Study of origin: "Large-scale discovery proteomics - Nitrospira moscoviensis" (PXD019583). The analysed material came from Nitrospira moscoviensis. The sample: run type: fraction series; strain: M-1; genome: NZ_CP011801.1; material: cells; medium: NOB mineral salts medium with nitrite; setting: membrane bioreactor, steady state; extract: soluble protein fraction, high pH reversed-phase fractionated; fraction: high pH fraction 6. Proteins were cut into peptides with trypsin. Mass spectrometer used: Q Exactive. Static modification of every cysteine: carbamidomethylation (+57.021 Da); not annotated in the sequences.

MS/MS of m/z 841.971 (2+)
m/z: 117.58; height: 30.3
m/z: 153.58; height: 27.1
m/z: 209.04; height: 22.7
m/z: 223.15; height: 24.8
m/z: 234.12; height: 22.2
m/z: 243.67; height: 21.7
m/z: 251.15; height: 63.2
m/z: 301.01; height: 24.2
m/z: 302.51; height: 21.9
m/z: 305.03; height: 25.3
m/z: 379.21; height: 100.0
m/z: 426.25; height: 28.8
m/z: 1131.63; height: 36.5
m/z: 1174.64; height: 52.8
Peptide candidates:
1. LHQIPADVLNRPGPR (0.60)
2. anything else (0.40)
Measured neutral mass: 1681.927 Da
Annotated peaks: 223.15 = a2, 251.15 = b2, 379.21 = b3, 426.25 = y4, 1174.64 = y11-NH3